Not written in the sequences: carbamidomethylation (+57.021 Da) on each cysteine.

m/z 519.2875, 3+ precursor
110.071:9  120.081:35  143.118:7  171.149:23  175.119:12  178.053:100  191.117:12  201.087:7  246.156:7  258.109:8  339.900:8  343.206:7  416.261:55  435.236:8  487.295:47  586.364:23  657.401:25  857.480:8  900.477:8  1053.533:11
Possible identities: {"VVGEAGSVAEAVAGIAR": "90%"}
Modifications: none | Cleavages seen: 7 of 16 | Source protein: Two-component system response regulator (RAM_04025, A0A9R0NRG2) | Residues: 41-57 | Stretches of unproven order: V1-V8, A9-E10, G14-I15
Annotated peaks:
  171.15 a2
  175.12 y1
  201.09 internal EA
  246.16 y2
  258.11 internal GEA
  416.26 y4
  487.30 y5
  586.36 y6
  657.40 y7
  857.48 y9

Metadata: organism=Amycolatopsis mediterranei S699. Sample details: material: cells. enzyme=trypsin. Mass spectrometer: Q Exactive.